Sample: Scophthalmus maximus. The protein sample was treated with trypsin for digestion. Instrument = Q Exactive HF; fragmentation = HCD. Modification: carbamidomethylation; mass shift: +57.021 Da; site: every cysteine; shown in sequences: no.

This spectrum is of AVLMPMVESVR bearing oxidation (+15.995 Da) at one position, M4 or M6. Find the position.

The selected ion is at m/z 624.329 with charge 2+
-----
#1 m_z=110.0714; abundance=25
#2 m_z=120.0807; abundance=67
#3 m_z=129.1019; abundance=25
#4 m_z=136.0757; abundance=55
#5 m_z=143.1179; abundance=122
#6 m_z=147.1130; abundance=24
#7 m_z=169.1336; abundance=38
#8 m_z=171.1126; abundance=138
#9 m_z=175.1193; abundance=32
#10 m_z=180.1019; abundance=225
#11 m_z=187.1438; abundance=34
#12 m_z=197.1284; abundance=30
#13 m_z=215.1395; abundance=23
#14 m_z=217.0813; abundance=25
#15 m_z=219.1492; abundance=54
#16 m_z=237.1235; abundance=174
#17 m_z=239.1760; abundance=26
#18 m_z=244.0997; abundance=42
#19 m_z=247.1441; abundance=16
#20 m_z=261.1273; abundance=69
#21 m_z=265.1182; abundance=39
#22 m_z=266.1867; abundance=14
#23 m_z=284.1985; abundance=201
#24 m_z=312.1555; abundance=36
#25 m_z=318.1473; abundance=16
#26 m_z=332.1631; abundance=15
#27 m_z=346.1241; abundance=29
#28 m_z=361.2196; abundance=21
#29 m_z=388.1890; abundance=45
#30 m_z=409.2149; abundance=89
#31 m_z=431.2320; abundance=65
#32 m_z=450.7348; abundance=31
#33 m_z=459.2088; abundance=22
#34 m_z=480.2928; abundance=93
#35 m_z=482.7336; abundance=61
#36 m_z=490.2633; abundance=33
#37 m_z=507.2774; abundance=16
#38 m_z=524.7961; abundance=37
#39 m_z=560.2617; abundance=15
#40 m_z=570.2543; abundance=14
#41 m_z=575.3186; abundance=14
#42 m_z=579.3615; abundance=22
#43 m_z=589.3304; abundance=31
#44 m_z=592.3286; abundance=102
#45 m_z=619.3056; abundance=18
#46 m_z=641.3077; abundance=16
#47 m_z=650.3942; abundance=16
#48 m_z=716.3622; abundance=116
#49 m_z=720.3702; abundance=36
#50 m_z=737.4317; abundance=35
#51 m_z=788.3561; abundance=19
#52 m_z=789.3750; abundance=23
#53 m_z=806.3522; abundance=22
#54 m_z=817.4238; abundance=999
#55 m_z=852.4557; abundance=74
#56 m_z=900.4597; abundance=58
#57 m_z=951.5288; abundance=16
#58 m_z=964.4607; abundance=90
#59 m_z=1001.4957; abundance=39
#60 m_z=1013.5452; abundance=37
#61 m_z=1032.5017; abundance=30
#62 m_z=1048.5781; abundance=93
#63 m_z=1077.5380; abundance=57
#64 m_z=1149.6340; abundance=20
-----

Compatible with y7++ at 409.2149, b4 at 431.2320 and y7 at 817.4238: M4. Not compatible: M6. The site is M4: AVLM(+15.99)PMVESVR.

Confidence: almost certain, 99%
What each peak is:
- a2, 143.1179
- b2, 171.1126
- y1, 175.1193
- internal ES, 217.0813
- internal LM(+15.99), 261.1273
- b3-H2O, 266.1867
- b3, 284.1985
- y3, 361.2196
- y7++, 409.2149
- b4, 431.2320
- y8-CH4SO++, 450.7348
- y8++, 482.7336
- y4, 490.2633
- y5, 589.3304
- parent-CH4SO++, 592.3286
- y6, 720.3702
- y7, 817.4238
- y8-CH4SO, 900.4597
- y8, 964.4607
- y9-CH4SO, 1013.5452
- y9, 1077.5380
Likely also present: TYTDELTPVDSAVPVHK/3 at m/z 624.65, with y1 147.1130, b2 265.1182, y4 480.2928, y5 579.3615, y6 650.3942, y7 737.4317, y8 852.4557, y9 951.5288, y10 1048.5781, y11 1149.6340